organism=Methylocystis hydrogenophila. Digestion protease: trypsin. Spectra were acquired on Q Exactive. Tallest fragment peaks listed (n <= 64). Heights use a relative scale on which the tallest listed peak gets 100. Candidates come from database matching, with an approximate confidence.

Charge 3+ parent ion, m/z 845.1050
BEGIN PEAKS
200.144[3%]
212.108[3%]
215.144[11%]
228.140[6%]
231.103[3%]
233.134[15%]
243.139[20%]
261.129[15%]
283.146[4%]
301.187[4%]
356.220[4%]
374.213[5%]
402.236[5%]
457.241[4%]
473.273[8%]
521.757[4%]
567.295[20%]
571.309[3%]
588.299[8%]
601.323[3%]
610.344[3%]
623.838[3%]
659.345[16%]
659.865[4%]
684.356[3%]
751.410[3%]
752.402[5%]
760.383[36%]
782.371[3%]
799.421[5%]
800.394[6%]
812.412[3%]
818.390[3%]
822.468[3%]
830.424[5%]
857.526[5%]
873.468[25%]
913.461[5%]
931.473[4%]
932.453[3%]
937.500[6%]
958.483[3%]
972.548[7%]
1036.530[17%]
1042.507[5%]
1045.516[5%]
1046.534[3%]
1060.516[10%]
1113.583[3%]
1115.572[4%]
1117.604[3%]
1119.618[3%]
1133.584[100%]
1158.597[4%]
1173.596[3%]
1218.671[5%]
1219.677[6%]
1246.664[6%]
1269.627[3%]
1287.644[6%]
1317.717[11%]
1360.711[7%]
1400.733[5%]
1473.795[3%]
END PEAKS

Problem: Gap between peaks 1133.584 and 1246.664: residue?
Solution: The gap is 113.080, which matches leucine or isoleucine (L/I), residue mass 113.084.

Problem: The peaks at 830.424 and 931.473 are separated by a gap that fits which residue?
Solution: A gap of 101.049 fits threonine (T), residue mass 101.048.

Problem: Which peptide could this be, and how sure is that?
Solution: IELSSATQTEINLPYITADATGPK
ID confidence: 99%

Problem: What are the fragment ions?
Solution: 301.187 y3 | 356.220 b3 | 402.236 y4 | 473.273 y5 | 567.295 y11++ | 588.299 y6 | 601.323 b6 | 623.838 y12++ | 684.356 b7-H2O | 760.383 y8 | 812.412 b8-H2O | 830.424 b8 | 873.468 y9 | 913.461 b9-H2O | 931.473 b9 | 958.483 y18-NH3++ | 1036.530 y10 | 1042.507 b10-H2O | 1060.516 b10 | 1115.572 y11-H2O | 1133.584 y11 | 1173.596 b11 | 1246.664 y12 | 1269.627 b12-H2O | 1287.644 b12 | 1360.711 y13 | 1400.733 b13 | 1473.795 y14

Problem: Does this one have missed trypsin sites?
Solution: There are none.

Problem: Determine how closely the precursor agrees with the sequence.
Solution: Error -1.1 ppm vs. calculated m/z 845.1059.

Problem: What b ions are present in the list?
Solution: b3, b6, b8, b9, b10, b11, b12 and b13.

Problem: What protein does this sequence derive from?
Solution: Chaperone protein DnaK (dnaK_1, A0A9W6GRY0, Methylocystis echinoides), residues 266 to 289 (not unique: other genes encoding it, 1).